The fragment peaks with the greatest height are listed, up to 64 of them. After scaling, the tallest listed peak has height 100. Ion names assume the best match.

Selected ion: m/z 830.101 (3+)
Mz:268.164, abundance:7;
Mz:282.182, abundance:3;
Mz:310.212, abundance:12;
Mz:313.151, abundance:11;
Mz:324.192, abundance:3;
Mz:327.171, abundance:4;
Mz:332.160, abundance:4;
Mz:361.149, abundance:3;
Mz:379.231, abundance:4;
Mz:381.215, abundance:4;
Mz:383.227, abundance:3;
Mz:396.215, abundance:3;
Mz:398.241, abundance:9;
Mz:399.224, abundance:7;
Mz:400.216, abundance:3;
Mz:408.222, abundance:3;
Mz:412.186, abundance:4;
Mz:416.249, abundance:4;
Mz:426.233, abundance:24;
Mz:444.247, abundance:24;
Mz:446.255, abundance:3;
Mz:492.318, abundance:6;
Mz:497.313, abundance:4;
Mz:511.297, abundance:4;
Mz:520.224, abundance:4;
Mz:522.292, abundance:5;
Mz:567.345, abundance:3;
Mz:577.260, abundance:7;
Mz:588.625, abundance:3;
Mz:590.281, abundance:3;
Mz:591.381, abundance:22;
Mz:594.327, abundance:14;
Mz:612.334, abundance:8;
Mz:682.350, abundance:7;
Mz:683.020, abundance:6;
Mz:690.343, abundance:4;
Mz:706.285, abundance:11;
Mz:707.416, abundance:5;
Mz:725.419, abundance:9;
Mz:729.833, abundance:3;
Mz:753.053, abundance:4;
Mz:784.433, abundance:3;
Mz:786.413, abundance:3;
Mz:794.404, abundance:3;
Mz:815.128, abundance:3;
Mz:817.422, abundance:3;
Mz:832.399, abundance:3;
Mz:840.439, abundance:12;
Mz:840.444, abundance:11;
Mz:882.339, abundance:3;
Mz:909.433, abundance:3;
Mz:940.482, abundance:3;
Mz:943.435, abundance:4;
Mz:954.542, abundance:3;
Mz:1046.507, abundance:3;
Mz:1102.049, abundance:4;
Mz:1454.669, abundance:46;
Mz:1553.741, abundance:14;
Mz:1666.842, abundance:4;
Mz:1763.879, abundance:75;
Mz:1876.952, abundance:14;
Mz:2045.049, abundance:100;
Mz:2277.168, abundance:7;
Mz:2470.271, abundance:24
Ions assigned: y6 = 577.260; y7 = 690.343; y14 = 1454.669; y15 = 1553.741; y16 = 1666.842; y17 = 1763.879; y18 = 1876.952; y20 = 2045.049; y22++ = 1102.049; b5 = 444.247; b7 = 612.334; b8 = 725.419; b3-H2O = 268.164; b5-H2O = 426.233; b7-H2O = 594.327; b8-H2O = 707.416; a5 = 416.249; internal-PAI = 282.182; internal-PIV = 310.212; internal-TPAI = 383.227; internal-PAIPI = 492.318
Assignment: ITAGTPAIPIVPAAC[Carbamidomethyl]LHDLSNGGDK
Probability correct: 90%
Runners-up: none
Modifications: carbamidomethylation on C15; Theoretical neutral mass: 2487.2792 Da; Explained intensity: 62%; Source protein: L-aminopeptidase/D-esterase dmpA (CCNA_02269, A0A0H3C8M9); Position in protein: 99-123; Species: Caulobacter vibrioides; Residues the ladder does not order: I1-A3, G4-T5, P6-A7, P12-D18, S20-K25

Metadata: Species sampled: Caulobacter vibrioides NA1000. Recorded for this sample: strain: NA1000; material: whole cells. Enzyme used for proteolysis: trypsin. Instrument: timsTOF Pro.